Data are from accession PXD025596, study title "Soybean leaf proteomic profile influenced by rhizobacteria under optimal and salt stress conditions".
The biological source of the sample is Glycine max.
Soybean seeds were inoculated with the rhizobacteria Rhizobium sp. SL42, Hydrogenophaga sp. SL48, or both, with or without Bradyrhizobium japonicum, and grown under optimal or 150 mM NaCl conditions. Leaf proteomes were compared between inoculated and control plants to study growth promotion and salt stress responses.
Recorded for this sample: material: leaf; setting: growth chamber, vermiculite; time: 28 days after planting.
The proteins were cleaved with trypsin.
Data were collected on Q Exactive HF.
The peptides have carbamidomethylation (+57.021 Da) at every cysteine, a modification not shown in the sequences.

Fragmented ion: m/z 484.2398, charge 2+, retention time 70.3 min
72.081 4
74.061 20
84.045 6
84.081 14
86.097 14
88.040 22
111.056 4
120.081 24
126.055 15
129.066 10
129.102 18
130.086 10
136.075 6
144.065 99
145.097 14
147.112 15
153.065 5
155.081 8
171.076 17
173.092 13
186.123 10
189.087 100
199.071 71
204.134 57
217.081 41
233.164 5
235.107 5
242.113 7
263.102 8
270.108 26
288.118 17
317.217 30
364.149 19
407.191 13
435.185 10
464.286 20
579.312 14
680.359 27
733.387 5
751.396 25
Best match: DTATDFLGK
Confidence: secure
Modified residues: none
Formula: C42H66N10O16
Calculated mass: 966.4658 Da
Share of listed intensity explained: 77%
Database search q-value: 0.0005
Species: Glycine max
Measured neutral mass: 966.465 Da
Residues whose order the peaks leave open: D1-T2
Peaks accounted for:
147.112  y1
204.134  y2
317.217  y3
464.286  y4
579.312  y5
680.359  y6
751.396  y7
217.081  b2
288.118  b3
129.102  y1-18
130.086  y1-17
186.123  y2-18
733.387  y7-18
199.071  b2-18
270.108  b3-18
88.040  a1
189.087  a2
145.097  internal-TA-28
155.081  internal-TA-18
173.092  internal-TA
235.107  internal-DF-28
263.102  internal-DF
364.149  internal-TDF
435.185  internal-ATDF
74.061  immonium T
84.081  immonium K-17
86.097  immonium L/I
120.081  immonium F